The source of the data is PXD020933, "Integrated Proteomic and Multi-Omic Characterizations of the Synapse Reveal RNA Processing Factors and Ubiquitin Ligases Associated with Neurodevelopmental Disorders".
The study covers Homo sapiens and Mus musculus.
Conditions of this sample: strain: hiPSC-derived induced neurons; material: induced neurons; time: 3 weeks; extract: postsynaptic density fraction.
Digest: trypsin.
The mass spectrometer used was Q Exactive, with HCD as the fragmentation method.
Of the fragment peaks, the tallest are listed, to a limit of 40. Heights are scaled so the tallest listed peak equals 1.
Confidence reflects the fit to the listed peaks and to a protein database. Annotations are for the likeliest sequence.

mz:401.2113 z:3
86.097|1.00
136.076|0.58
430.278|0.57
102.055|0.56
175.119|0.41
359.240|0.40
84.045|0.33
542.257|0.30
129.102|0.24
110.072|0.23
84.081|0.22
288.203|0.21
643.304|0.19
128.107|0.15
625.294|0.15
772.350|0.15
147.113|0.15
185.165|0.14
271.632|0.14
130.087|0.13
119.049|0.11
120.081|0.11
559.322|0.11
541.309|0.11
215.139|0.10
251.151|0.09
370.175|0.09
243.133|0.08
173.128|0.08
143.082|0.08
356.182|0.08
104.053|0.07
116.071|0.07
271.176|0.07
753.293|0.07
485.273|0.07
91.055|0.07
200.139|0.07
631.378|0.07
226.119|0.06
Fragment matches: 175.119 is y1, 288.203 is y2, 359.240 is y3, 430.278 is y4, 559.322 is y5, 542.257 is b4, 271.632 is b4(2+), 643.304 is b5, 772.350 is b6, 271.176 is y2-17, 541.309 is y5-18, 625.294 is b5-18, 128.107 is a1, 143.082 is internal AA, 84.045 is immonium E-18, 86.097 is immonium L/I, 102.055 is immonium E
Likeliest peptide: [Acetyl]-LRDDTEAAIR, probability 85%
Modified residues: acetylation on the N-terminus
Formula: C49H84N16O19
Monoisotopic mass: 1200.6099 Da
Share of listed intensity explained: 62%
Bond coverage: 6 of 9
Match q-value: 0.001
Observed mass: 1200.612 Da
Residues the ladder does not order: L1-D4